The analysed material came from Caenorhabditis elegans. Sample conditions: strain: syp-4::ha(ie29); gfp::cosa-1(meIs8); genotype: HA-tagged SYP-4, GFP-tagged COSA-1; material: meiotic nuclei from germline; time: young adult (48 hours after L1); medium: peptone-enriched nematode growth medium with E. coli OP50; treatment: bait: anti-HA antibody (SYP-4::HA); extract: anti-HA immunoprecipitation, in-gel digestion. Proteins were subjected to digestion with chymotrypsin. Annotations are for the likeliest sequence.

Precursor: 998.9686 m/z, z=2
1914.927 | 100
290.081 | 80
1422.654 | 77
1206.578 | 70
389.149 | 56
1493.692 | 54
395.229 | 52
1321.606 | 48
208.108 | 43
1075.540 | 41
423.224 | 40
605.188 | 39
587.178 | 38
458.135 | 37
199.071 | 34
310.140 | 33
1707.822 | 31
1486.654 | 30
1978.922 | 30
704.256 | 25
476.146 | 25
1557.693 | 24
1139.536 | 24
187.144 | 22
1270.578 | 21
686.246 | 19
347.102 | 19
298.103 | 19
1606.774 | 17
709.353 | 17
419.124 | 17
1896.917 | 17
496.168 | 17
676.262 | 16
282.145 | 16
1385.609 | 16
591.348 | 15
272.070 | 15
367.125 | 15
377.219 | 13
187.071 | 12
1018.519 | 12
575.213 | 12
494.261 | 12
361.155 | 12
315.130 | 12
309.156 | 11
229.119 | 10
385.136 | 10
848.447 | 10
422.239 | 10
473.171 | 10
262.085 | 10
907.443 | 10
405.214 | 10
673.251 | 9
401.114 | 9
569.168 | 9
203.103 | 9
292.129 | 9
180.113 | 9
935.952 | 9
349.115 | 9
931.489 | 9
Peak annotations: y2-H2O at 203.103; b2-H2O at 208.108; b3-H2O at 309.156; b3-NH3 at 310.140; b4-H2O at 422.239; b4-NH3 at 423.224; b5-NH3 at 494.261; y5 at 591.348; b7-H2O at 709.353; y7 at 848.447; y8-CH4SO at 931.489; y9-CH4SO at 1018.519; y10-CH4SO at 1075.540; y10 at 1139.536; y11-CH4SO at 1206.578; y11 at 1270.578; y12-CH4SO at 1321.606; y12 at 1385.609; y13-CH4SO at 1422.654; y13 at 1486.654; y14-CH4SO at 1493.692; y14 at 1557.693; y15-CH4SO at 1606.774; y16-CH4SO at 1707.822
Best candidate: QPTLATDMGSM[Oxidation]QERITTT
Probability correct: 85%
Modified residues: oxidation on M11; Formula: C80H137N23O32S2; Calculated mass: 1995.9241 Da; Mass error: -0.7 ppm; Share of listed intensity explained: 43%; Backbone bonds with an ion: 7 of 17; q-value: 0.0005; Protein: ATP synthase subunit beta, mitochondrial (atp-2, P46561); Position in protein: 341-358; Taxon: Caenorhabditis elegans; Specificity: one end was not made by the enzyme; Residues whose order the peaks leave open: Q1-L4, G9-M11, Q12-E13, R14-T18